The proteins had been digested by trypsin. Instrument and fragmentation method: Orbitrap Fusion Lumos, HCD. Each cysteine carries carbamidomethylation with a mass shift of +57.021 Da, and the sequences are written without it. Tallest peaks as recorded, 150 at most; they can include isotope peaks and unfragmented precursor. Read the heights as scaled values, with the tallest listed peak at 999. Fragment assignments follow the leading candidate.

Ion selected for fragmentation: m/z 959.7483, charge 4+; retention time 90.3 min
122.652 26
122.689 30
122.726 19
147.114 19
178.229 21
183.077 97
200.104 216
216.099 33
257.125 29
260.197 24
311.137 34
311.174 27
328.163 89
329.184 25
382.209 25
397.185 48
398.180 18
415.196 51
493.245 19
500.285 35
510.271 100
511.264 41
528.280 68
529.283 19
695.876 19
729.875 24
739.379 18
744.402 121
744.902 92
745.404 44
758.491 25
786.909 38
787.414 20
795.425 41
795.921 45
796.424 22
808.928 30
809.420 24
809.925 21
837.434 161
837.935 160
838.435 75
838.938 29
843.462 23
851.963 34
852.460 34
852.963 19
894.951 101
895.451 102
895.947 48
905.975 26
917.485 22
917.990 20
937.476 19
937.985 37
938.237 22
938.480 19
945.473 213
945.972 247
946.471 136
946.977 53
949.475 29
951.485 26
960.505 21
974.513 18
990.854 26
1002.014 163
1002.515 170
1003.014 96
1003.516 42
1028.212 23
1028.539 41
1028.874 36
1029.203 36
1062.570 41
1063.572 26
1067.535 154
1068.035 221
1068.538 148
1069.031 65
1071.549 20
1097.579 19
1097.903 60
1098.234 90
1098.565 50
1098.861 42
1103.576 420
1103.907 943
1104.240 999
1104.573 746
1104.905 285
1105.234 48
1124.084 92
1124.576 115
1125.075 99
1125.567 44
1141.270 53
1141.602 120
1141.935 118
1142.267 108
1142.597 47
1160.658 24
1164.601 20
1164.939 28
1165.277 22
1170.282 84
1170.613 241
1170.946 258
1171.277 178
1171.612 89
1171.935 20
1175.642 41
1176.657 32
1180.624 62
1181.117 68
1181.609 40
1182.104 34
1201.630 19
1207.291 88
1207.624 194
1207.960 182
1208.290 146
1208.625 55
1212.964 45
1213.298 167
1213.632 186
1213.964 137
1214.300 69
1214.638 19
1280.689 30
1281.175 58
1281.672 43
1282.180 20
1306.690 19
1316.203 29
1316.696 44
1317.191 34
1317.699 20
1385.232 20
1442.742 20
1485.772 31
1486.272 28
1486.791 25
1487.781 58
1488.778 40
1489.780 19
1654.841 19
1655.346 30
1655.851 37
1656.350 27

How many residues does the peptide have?
It has 35 residues.

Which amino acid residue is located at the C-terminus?
K, that is, lysine.

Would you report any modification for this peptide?
No reportable modification.

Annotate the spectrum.
ion	m/z
y1	147.114
b2-NH3	183.077
b2	200.104
internal QS	216.099
internal QQ	257.125
y2	260.197
b3-NH3	311.137
internal QSL-H2O	311.174
b3	328.163
internal QSL	329.184
b4-H2O	397.185
b4	415.196
a5	500.285
b5-H2O	510.271
b5	528.280
b5 iso1	529.283
y12^2	695.876
b14-H2O^2	729.875
y13^2	744.402
y13^2 iso1	744.902
y13^2 iso2	745.404
y6	758.491
b15-NH3^2	786.909
b15-NH3^2 iso1	787.414
b15^2	795.425
b15^2 iso1	795.921
b15^2 iso2	796.424
y14^2	808.928
y15^2	837.434
y15^2 iso1	837.935
y15^2 iso2	838.435
y15^2 iso3	838.938
b16-NH3^2	843.462
b16^2	851.963
b16^2 iso1	852.460
b16^2 iso2	852.963
y16^2	894.951
y16^2 iso1	895.451
y16^2 iso2	895.947
b17^2	917.485
b17^2 iso1	917.990
b9-NH3	937.476
b9-NH3 iso1	938.480
y17^2	945.473
y17^2 iso1	945.972
y17^2 iso2	946.471
y17^2 iso3	946.977
y18^2	1002.014
y18^2 iso1	1002.515
y18^2 iso2	1003.014
y18^2 iso3	1003.516
y28^3	1028.212
y28^3 iso1	1028.539
y28^3 iso2	1028.874
y28^3 iso3	1029.203
y19^2	1067.535
y19^2 iso1	1068.035
y19^2 iso2	1068.538
y19^2 iso3	1069.031
y30^3	1103.576
y30^3 iso1	1103.907
y30^3 iso2	1104.240
y30^3 iso3	1104.573
y20^2	1124.084
y20^2 iso1	1124.576
y20^2 iso2	1125.075
y20^2 iso3	1125.567
y31^3	1141.270
y31^3 iso1	1141.602
y31^3 iso2	1141.935
y31^3 iso3	1142.267
y10	1160.658
y32^3	1170.282
y32^3 iso1	1170.613
y32^3 iso2	1170.946
y32^3 iso3	1171.277
y21^2	1180.624
y21^2 iso1	1181.117
y21^2 iso2	1181.609
y21^2 iso3	1182.104
y33^3	1212.964
y33^3 iso1	1213.298
y33^3 iso2	1213.632
y33^3 iso3	1213.964
y23^2	1280.689
y24^2	1316.203
y24^2 iso1	1316.696
y24^2 iso2	1317.191
y24^2 iso3	1317.699
y13	1487.781
y13 iso1	1488.778
y13 iso2	1489.780
y30^2	1654.841
y30^2 iso1	1655.346
y30^2 iso2	1655.851
y30^2 iso3	1656.350

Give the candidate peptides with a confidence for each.
AQQSLPELSNHASILIMLTDGEPTEGVMDRTQILK
Certainty: 0.99

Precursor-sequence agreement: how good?
The calculated m/z comes out at 959.7447, for an error of +3.8 ppm.

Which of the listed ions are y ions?
y1, y2, y6, y10, y12, y13, y14, y15, y16, y17, y18, y19, y20, y21, y23, y24, y28, y30, y31, y32 and y33.

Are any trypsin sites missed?
Count: 1. Location: after R30.